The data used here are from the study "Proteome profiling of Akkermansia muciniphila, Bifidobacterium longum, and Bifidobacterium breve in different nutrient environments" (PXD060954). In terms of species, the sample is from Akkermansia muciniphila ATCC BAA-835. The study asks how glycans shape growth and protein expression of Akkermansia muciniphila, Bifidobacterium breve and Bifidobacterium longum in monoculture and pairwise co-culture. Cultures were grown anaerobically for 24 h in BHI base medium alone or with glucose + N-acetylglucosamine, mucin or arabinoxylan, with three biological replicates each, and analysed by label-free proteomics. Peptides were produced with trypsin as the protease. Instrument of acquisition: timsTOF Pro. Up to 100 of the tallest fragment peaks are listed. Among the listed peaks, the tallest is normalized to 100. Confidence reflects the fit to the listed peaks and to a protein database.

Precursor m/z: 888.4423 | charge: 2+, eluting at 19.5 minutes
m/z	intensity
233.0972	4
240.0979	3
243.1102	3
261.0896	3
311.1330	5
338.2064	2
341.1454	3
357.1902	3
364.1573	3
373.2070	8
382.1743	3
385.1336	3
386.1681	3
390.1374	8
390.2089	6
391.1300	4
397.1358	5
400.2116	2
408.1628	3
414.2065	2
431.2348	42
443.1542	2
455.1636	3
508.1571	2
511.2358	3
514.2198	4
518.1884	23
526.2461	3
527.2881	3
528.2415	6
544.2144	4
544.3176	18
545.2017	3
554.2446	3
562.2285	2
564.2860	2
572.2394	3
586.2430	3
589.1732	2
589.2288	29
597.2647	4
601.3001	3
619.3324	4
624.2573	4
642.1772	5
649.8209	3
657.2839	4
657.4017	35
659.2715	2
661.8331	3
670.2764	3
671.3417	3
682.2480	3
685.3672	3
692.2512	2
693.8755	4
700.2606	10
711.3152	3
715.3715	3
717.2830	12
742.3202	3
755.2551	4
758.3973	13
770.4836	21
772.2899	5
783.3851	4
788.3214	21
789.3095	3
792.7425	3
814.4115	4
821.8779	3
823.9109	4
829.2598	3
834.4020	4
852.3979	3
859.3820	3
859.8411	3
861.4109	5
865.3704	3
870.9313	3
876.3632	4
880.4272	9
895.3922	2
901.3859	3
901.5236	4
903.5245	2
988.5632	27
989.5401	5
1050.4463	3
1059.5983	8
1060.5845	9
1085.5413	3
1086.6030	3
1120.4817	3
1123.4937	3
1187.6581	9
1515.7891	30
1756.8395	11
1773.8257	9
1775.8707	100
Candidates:
- MEEQAQASMLLLGQAR	0.99
Formula: C73H126N22O25S2 | Error: -0.3 ppm | Cleavages seen: 11 of 15 | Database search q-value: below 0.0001 | Taxon: Akkermansia muciniphila | Precursor neutral mass: 1774.870 Da
Fragment annotation: [(431.23, "y4"), (544.32, "y5"), (657.40, "y6"), (770.48, "y7"), (901.52, "y8"), (988.56, "y9"), (1059.60, "y10"), (1187.66, "y11"), (693.88, "y13++"), (1515.79, "y14"), (758.40, "y14++"), (261.09, "b2"), (390.14, "b3"), (518.19, "b4"), (589.23, "b5"), (717.28, "b6"), (788.32, "b7"), (357.19, "y3-NH3"), (414.21, "y4-NH3"), (527.29, "y5-NH3"), (685.37, "y13-NH3++"), (814.41, "y15-NH3++"), (700.26, "b6-NH3"), (233.10, "a2"), (1775.87, "precursor")]